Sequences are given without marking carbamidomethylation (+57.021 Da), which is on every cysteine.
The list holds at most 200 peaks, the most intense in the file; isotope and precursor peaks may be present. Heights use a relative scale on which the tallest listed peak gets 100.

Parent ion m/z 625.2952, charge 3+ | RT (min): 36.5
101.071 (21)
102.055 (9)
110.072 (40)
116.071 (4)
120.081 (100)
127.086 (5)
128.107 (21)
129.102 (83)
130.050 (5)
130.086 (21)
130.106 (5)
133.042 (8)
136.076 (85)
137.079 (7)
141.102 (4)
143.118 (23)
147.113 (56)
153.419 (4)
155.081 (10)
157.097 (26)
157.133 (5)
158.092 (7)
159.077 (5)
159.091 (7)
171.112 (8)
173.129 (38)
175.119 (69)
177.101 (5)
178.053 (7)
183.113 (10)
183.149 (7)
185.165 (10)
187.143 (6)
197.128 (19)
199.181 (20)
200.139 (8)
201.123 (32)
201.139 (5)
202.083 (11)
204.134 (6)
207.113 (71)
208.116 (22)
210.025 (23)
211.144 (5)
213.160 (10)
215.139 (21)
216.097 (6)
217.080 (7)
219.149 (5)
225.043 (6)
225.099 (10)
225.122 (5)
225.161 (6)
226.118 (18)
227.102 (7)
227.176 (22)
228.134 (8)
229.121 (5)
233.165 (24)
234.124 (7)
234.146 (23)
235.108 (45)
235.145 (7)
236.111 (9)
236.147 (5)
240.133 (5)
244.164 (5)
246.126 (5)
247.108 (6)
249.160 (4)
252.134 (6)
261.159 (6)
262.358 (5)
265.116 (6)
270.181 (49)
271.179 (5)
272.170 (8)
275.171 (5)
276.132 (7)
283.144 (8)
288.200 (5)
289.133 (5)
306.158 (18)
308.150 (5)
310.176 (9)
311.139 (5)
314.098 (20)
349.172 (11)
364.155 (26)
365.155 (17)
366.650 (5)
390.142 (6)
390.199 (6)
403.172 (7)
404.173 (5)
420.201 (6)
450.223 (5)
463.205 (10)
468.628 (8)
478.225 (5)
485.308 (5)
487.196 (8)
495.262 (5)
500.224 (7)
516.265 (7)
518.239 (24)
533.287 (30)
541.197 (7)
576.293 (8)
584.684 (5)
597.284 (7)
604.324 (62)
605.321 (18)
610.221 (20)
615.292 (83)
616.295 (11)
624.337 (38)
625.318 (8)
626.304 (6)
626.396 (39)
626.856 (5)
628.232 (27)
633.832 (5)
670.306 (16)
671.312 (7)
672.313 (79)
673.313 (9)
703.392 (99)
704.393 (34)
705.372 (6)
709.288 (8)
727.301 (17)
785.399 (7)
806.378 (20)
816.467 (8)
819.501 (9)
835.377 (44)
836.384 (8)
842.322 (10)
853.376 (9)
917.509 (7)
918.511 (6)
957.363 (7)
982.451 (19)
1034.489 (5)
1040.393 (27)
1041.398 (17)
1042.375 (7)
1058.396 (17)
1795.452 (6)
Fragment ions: 175.12 = y(1); 306.16 = y(2); 420.20 = y(3); 533.29 = y(4); 604.32 = y(5); 703.39 = y(6); 816.47 = y(7); 225.10 = b(2); 541.20 = b(5); 628.23 = b(6); 727.30 = b(7); 364.16 = b(7)++; 842.32 = b(8); 957.36 = b(9); 1058.40 = b(10); 158.09 = y(1)-NH3; 289.13 = y(2)-NH3; 403.17 = y(3)-NH3; 516.27 = y(4)-NH3; 610.22 = b(6)-H2O; 709.29 = b(7)-H2O; 1040.39 = b(10)-H2O; 110.07 = imm. H; 704.39 = y(6) isotope; 1041.40 = b(10)-H2O isotope
Top hit: HSNSN(+0.98)SVDDTIVALNMR
Certainty: tentative
Competing matches: HSN(+0.98)SNSVDDTIVALNMR, tentative
Same sequence; the site is what is uncertain.
Protein: Nuclear pore complex protein Nup98-Nup96 (NUP98, P52948)
Residues: 678-694
Measured neutral mass: 1872.864 Da

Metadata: Source species: Homo sapiens. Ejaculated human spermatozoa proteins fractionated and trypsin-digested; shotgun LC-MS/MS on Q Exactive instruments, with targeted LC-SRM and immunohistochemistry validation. Protein cleavage by trypsin. Fragment ions were generated by HCD.